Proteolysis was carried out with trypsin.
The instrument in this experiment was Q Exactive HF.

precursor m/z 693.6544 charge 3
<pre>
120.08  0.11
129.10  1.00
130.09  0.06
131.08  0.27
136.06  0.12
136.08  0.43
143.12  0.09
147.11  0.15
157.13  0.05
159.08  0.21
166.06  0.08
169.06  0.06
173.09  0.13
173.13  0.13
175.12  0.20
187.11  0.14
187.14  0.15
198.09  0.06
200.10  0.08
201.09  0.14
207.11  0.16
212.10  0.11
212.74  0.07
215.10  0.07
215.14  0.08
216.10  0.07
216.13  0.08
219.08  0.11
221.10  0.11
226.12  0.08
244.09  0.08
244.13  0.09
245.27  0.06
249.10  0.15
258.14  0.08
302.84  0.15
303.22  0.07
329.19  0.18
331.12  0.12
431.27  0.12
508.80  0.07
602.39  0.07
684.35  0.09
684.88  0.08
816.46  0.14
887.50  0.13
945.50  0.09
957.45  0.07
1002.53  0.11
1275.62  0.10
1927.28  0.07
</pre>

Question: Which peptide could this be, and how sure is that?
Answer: SAGDVDMQDASDANTGIAGKR
Estimated confidence: secure, 99%
Competing matches: nothing close

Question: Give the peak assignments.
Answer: a2 131.08, b2 159.08, y1 175.12, b3-H2O 198.09, b3 216.10, int. AGD 244.09, y2 303.22, b4 331.12, y4 431.27, y8 816.46, y9 887.50, y10 1002.53, y13 1275.62

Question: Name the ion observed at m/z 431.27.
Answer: That peak, m/z 431.27, is y4: the last 4 residues (AGKR), charge 1+.

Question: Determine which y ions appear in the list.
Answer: y1, y2, y4, y8, y9, y10 and y13.

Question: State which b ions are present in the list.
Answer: b2, b3 and b4.

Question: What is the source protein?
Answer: DNA topoisomerase I (ALT_8742, A0AAN4TE66, Aspergillus lentulus), residues 49 to 69 (shared; other genes: 3).